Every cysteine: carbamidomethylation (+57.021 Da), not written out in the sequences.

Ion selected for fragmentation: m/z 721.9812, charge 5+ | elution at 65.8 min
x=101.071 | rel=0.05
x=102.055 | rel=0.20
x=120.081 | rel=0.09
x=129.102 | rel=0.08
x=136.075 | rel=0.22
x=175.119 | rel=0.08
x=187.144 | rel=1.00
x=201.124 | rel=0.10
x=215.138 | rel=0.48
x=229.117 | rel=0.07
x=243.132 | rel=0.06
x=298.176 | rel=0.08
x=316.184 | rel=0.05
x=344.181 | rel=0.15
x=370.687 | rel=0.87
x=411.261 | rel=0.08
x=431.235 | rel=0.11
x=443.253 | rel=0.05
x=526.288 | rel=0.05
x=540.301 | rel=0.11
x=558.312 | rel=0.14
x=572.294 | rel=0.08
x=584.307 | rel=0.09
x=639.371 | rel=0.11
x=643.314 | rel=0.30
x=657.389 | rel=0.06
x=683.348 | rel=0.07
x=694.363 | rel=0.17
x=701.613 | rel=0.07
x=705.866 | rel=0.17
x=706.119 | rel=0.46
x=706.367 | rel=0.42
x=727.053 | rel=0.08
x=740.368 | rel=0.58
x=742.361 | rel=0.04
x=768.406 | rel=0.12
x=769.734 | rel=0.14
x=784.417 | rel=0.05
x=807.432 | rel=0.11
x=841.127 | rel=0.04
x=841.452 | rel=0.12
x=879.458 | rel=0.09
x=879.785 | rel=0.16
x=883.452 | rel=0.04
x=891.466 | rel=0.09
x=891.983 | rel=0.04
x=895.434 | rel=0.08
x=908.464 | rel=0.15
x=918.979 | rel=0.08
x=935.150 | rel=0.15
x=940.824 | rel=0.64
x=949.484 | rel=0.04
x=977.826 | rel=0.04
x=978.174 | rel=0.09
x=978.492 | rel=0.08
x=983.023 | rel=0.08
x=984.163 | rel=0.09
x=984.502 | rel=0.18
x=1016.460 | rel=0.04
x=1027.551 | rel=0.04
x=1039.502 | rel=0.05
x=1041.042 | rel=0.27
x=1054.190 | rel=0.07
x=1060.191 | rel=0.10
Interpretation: TITLEVEPSDTIENVKAKIQ(+0.98)DKEGIPPDQQRL
Confidence in the match: very low, 30%
Competing matches: TITLEVEPSDTIENVKAKIQDKEGIPPDQ(+0.98)QRL (very low, 25%); TITLEVEPSDTIENVKAKIQDKEGIPPDQQ(+0.98)RL (very low, 25%)
The doubt is over which residue is modified.
Identified fragments (first sequence):
- immonium Q, 101.071
- immonium E, 102.055
- a2, 187.144
- b2, 215.138
- b3-H2O, 298.176
- b3, 316.184
- internal TLE, 344.181
- b4-H2O, 411.261
- b5-H2O, 540.301
- b5, 558.312
- b6-H2O, 639.371
- b6, 657.389
- b7-H2O, 768.406
- y20+++, 769.734
- y21+++, 807.432
- y22+++, 841.127
- y23+++, 879.458
- y23+++ isotope, 879.785
- b8, 883.452
- y24+++, 908.464
- y16++, 918.979
- y25+++, 940.824
- y8-NH3, 949.484
- y17++, 983.023

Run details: The sample originates from Homo sapiens. Sample conditions: extract: K-GG peptide immunoprecipitation; dose: 5 mg protein input. Fragmentation technique: HCD.